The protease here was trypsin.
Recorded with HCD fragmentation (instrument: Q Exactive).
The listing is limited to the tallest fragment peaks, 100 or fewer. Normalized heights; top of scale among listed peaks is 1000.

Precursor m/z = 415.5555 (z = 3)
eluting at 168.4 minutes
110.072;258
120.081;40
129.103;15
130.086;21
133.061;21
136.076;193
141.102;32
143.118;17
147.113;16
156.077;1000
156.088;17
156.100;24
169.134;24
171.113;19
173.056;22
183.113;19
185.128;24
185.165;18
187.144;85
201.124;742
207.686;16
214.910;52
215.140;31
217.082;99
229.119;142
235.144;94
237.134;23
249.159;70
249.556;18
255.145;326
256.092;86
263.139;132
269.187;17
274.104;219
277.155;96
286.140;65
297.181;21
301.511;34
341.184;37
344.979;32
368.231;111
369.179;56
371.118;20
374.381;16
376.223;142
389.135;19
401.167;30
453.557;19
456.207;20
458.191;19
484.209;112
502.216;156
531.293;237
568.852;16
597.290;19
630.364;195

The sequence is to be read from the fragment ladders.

With a charge of 3+, the precursor at m/z 415.5555 amounts to 1243.645 Da as a neutral molecule.

The y series goes from the C-terminus, and its starting value is water plus a proton (19.018):
y1 156.077: +137.059 = H
y2 255.145: +99.068 = V
y3 368.231: +113.086 = L/I
y4 531.293: +163.062 = Y
y5 630.364: +99.071 = V
From the final y ion to the full peptide (MH+): 614.29 = residues left unassigned

b series, N-terminal residue first, counted from a proton (1.007):
b2 229.119: +228.112 = a gap that could be D + L/I, or E + V, or M + P
b3 286.140: +57.021 = G
b4 401.167: +115.027 = D
b5 502.216: +101.049 = T

The complement of y 630.364 lies 113.08 from b 502.216: L/I

Partial sequence: (228.112 Da)GDTLVYLVH. Each L may be isoleucine.

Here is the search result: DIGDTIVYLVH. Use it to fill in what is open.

228.112 = DI (calculated 228.111)
Calculated mass 1243.645 Da; observed 1243.645 Da.

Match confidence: very high
Peak annotations:
* 110.072 = imm. H
* 136.076 = imm. Y
* 143.118 = int. IG-CO
* 156.077 = y1
* 171.113 = int. IG
* 173.056 = int. GD
* 187.144 = int. TI-CO
* 201.124 = a2
* 215.140 = int. TI
* 217.082 = int. DT
* 229.119 = b2
* 235.144 = int. VY-CO
* 237.134 = y2-H2O
* 249.159 = int. YL-CO
* 255.145 = y2
* 256.092 = int. GDT-H2O
* 263.139 = int. VY
* 274.104 = int. GDT
* 277.155 = int. YL
* 286.140 = b3
* 368.231 = y3
* 376.223 = int. IVY
* 401.167 = b4
* 484.209 = b5-H2O
* 502.216 = b5
* 531.293 = y4
* 597.290 = b6-H2O
* 630.364 = y5